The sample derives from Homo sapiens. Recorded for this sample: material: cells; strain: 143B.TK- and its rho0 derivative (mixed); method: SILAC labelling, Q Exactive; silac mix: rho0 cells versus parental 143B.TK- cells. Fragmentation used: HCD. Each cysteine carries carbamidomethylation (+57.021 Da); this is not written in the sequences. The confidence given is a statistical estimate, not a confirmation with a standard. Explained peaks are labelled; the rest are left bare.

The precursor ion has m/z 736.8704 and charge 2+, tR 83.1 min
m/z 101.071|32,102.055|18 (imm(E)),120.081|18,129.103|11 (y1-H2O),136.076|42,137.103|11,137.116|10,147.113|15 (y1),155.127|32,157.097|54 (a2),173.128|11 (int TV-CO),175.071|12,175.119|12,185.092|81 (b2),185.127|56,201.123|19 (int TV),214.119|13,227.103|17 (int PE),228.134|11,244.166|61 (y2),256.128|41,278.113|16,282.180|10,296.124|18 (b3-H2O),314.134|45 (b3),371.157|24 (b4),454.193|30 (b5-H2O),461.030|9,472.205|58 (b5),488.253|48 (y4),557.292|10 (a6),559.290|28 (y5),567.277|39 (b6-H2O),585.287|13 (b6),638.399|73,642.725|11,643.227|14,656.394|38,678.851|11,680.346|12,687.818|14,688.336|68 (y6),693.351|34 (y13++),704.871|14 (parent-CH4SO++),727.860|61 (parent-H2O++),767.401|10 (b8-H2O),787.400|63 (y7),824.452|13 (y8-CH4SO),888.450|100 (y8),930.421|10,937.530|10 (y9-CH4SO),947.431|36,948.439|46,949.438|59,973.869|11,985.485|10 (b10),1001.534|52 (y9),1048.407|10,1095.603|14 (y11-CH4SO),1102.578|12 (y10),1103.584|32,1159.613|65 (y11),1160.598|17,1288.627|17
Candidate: SPEGTLTVEAPM(+15.99)PK (high)
Formula: C63H105N15O23S
Precursor error: +2.3 ppm
Share of listed intensity explained: 61%
Cleavages seen: 12 of 13
Neutral mass: 1471.726 Da
Residues whose order the peaks leave open: P11-M12